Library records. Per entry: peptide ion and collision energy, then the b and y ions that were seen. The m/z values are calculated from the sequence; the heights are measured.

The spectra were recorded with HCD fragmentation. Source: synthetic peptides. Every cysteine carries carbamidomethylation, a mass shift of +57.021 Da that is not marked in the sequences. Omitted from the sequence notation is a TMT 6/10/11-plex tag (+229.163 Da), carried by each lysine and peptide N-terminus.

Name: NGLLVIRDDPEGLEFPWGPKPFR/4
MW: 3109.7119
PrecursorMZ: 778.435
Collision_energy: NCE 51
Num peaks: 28
175.1190 36 y1
322.1874 3 y2
344.2131 27 b1
401.2346 59 b2
419.2401 24 y3
437.2790 1 y5²⁺
454.2624 2 y9³⁺
465.7898 4 y6²⁺
498.3318 7 b7²⁺
514.3187 100 b3
555.8453 20 b8²⁺
558.8294 2 y7²⁺
607.3558 7 y8²⁺
613.3588 74 b9²⁺
627.4027 91 b4
661.8851 2 b10²⁺
680.8900 1 y9²⁺
726.4711 38 b5
754.9172 12 b12²⁺
811.4592 3 b13²⁺
839.5552 8 b6
873.5508 6 y5
875.9805 3 b14²⁺
930.5723 14 y6
1116.6516 6 y7
1213.7043 13 y8
1225.7102 4 b9
1360.7727 3 y9

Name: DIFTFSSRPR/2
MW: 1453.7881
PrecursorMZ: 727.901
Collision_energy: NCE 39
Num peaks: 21
175.1190 11 y1
272.1717 38 y2
345.1971 100 b1
428.2728 3 y3
458.2812 33 b2
499.2643 3 y8²⁺
515.3049 1 y4
555.8063 22 y9²⁺
592.3191 19 b8²⁺
602.3369 5 y5
605.3496 22 b3
640.8455 13 b9²⁺
706.3973 27 b4
749.4053 5 y6
850.4530 7 y7
853.4657 10 b5
940.4977 7 b6
997.5214 9 y8
1027.5298 4 b7
1110.6055 9 y9
1183.6309 6 b8

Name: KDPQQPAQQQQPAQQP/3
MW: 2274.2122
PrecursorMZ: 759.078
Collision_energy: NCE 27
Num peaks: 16
116.0706 4 y1
244.1292 3 y2
351.7312 3 b2²⁺
372.1878 2 y3
528.3161 9 b5²⁺
540.2776 11 y5
612.3611 5 b7²⁺
676.3903 11 b8²⁺
702.4550 5 b2
740.4196 10 b9²⁺
804.4489 17 b10²⁺
868.4782 100 b11²⁺
952.5231 16 b13²⁺
1016.5524 13 b14²⁺
1055.6250 2 b5
1080.5818 3 b15²⁺

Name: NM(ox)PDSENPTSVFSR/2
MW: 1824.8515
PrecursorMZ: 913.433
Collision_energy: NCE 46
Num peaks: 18
175.1190 44 y1
262.1510 11 y2
344.2131 100 b1
409.2194 11 y3
491.2485 10 b2
508.2878 8 y4
595.3198 11 y5
696.3675 3 y6
703.3282 3 b4
790.3603 2 b5
793.4203 16 y7
907.4632 11 y8
919.4029 3 b6
1033.4458 2 b7
1036.5059 4 y9
1123.5378 18 y10
1238.5648 1 y11
1335.6176 5 y12

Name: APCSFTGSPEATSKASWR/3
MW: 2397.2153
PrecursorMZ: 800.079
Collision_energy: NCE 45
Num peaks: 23
175.1190 86 y1
301.2073 100 b1
361.1983 11 y2
398.2601 9 b2
448.2303 14 y3
519.2674 14 y4
558.2907 27 b3
568.3247 8 y8²⁺
645.3228 52 b4
681.3724 12 y10²⁺
792.3912 19 b5
803.9230 5 y13²⁺
876.5253 4 y5
893.4388 8 b6
950.4603 14 b7
963.5573 11 y6
1037.4923 11 b8
1064.6050 13 y7
1135.6421 15 y8
1264.6847 7 y9
1361.7374 25 y10
1448.7695 5 y11
1505.7910 6 y12

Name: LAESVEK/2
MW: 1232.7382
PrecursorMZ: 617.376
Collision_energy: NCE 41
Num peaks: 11
343.2543 53 b1
376.2757 100 y1
414.2914 46 b2
505.3183 54 y2
543.3340 64 b3
630.3660 57 b4
691.4188 44 y4
729.4344 15 b5
820.4614 14 y5
858.4770 15 b6
891.4985 55 y6

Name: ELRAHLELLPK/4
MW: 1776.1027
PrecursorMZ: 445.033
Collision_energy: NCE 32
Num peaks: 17
237.1679 72 y2²⁺
279.5028 1 b5³⁺
293.7099 1 y3²⁺
317.1975 2 b6³⁺
359.2128 2 b1
360.2117 22 b7³⁺
376.2757 29 y1
397.9064 9 b8³⁺
418.7506 17 b5²⁺
473.3285 94 y2
475.2927 10 b6²⁺
539.8140 100 b7²⁺
586.4125 1 y3
596.3560 60 b8²⁺
652.8980 8 b9²⁺
653.4139 5 y9²⁺
1078.6206 1 b7

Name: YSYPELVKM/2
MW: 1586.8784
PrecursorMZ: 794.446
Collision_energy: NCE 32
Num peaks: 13
393.2336 29 b1
480.2656 39 b2
507.3162 32 y2
606.3846 12 y3
643.3289 46 b3
719.4687 14 y4
719.9210 51 b8²⁺
869.4243 18 b5
945.5640 100 y6
982.5083 20 b6
1081.5768 22 b7
1108.6274 20 y7
1195.6594 49 y8

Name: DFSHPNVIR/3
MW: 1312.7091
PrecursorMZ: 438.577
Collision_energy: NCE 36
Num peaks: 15
175.1190 34 y1
288.2030 12 y2
299.6872 25 y5²⁺
345.1971 44 b1
358.6819 5 b4²⁺
368.2166 3 y6²⁺
387.2714 24 y3
492.2656 52 b2
501.3144 71 y4
513.7639 2 b7²⁺
579.2976 98 b3
598.3671 100 y5
716.3565 12 b4
735.4260 2 y6
822.4581 1 y7

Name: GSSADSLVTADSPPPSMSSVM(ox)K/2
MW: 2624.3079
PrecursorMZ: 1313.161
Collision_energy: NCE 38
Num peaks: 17
287.1917 6 b1
374.2237 9 b2
376.2757 35 y1
461.2557 15 b3
523.3112 8 y2
532.2928 10 b4
647.3198 100 b5
734.3518 37 b6
796.4436 7 y5
847.4359 59 b7
946.5043 43 b8
1047.5520 32 b9
1118.5891 7 b10
1208.6217 7 y9
1233.6160 51 b11
1305.6744 7 y10
1320.6481 21 b12